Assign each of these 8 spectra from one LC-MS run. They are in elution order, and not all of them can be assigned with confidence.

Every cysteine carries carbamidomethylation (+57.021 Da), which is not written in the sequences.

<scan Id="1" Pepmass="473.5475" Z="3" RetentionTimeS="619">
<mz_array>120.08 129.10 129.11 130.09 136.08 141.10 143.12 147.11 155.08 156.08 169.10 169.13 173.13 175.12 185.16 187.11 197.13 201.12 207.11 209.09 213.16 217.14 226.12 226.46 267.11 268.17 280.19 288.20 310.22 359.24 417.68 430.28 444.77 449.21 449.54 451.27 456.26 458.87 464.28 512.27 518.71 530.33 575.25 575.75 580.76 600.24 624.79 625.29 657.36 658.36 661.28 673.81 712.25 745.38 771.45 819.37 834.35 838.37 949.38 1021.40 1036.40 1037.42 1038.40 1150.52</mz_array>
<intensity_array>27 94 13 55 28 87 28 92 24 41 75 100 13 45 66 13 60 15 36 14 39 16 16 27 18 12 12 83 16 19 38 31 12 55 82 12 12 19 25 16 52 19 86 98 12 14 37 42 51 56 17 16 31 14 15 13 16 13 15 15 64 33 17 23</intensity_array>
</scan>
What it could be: unassigned

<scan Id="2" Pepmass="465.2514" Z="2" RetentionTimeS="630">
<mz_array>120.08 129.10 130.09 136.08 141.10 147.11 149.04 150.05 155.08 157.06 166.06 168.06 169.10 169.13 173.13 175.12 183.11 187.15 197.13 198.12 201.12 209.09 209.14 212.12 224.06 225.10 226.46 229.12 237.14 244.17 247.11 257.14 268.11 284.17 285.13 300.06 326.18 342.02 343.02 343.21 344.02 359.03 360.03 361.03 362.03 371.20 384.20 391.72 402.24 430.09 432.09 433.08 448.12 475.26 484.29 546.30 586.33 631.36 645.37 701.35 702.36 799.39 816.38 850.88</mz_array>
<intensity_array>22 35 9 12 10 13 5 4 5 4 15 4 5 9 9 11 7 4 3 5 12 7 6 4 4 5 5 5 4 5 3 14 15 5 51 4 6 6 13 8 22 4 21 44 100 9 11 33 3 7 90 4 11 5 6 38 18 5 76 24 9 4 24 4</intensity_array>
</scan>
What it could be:
- FHVANSVR (0.85)
Modifications: none
Annotation: 645.37 is y6, 285.13 is b2, 546.30 is y5, 391.72 is y7^2+, 120.08 is imm(F), 257.14 is a2, 384.20 is b3, 175.12 is y1, 343.21 is y3-H2O, 475.26 is y4

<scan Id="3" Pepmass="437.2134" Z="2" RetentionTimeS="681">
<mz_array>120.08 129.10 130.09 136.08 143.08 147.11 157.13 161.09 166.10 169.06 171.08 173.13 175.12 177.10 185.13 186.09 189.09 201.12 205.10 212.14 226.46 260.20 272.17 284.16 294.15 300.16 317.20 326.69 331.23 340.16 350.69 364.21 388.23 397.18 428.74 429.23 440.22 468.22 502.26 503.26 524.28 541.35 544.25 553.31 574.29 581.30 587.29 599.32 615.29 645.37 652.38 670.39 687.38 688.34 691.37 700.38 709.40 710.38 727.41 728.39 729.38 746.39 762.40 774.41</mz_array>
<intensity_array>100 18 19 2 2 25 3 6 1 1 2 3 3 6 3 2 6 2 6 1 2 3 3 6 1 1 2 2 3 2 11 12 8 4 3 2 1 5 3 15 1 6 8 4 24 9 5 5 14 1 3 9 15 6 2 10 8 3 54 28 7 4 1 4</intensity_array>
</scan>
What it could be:
- GQWTEPR (0.40)
Annotation: 688.34 is y5, 272.17 is y2, 175.12 is y1, 502.26 is y4, 186.09 is b2, 169.06 is b2-NH3

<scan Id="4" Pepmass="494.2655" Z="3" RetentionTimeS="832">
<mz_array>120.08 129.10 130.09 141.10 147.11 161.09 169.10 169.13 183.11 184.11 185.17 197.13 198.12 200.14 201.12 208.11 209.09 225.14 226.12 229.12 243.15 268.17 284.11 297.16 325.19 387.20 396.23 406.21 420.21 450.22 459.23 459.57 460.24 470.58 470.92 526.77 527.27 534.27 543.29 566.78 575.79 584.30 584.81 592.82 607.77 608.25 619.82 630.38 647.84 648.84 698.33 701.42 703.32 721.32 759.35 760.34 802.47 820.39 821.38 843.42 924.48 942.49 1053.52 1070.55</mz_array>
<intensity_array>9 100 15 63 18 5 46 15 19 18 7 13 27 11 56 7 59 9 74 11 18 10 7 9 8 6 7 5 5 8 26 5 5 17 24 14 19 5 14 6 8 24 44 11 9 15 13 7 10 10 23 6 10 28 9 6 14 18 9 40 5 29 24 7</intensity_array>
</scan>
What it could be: none found

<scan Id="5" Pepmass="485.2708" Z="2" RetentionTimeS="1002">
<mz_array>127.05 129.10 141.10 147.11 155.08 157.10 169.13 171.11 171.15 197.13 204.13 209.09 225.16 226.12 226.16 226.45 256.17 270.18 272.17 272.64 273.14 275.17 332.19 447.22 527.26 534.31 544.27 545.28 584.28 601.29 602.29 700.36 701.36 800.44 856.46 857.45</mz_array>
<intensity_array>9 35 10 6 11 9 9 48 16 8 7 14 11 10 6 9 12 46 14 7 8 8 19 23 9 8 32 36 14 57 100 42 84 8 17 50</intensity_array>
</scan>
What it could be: no confident match

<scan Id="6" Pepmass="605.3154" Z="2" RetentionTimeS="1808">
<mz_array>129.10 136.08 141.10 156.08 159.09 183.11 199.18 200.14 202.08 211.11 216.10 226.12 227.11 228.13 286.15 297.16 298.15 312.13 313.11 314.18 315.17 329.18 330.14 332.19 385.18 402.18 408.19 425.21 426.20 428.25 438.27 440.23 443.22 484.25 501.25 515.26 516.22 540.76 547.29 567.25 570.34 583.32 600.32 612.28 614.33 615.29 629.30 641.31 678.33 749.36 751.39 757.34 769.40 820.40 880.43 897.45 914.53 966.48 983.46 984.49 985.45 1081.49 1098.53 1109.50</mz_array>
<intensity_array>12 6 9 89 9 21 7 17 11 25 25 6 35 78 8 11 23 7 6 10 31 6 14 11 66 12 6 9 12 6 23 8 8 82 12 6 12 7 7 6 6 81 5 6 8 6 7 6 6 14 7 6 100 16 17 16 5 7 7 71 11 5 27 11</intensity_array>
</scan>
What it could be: unknown

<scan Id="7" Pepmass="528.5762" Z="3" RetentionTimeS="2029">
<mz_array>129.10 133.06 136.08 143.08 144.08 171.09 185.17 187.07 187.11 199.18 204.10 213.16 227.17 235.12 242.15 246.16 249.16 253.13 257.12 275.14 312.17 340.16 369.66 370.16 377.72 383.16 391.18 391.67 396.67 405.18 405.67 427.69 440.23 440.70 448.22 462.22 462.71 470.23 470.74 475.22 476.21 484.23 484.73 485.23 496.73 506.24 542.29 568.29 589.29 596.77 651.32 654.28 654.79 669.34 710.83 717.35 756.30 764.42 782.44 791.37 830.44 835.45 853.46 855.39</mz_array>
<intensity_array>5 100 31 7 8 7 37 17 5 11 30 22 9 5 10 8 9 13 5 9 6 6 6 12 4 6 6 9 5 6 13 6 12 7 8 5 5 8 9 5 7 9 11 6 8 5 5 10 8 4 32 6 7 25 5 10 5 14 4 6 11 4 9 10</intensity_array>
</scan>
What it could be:
- YLDEAHEFFEQR (0.80)
Annotation: 136.08 is imm(Y), 855.39 is y6, 249.16 is a2, 496.73 is y7^2+, 654.79 is y10^2+ M+1, 654.28 is y10^2+, 596.77 is y9^2+

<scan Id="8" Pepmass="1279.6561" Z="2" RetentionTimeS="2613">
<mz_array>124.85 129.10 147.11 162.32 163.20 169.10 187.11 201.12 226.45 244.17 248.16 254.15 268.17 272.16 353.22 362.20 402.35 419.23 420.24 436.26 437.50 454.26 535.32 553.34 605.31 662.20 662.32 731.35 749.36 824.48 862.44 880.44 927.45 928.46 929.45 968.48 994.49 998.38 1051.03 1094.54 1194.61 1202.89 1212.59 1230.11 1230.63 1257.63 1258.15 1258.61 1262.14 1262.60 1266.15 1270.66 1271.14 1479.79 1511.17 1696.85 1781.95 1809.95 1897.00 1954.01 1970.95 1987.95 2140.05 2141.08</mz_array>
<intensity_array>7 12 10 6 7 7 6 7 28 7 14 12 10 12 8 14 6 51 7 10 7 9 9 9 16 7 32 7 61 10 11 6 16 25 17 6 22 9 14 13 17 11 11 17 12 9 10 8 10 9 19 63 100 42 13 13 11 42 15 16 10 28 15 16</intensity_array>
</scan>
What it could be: no reliable match

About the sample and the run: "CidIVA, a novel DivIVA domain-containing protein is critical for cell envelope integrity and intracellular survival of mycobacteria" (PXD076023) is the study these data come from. FLAG immunoprecipitation from cell lysates; reduction with TCEP, alkylation with iodoacetamide, trypsin digestion 16 h at 37 °C, C18 cleanup; LC-MS/MS on Orbitrap, Proteome Discoverer results. Experimental condition: organism: Mycobacterium smegmatis; material: cell lysate immunoprecipitate; treatment: anti-FLAG pull-down; time: 12 h growth. For digestion, trypsin was used. Recorded with HCD fragmentation (instrument: orbitrap).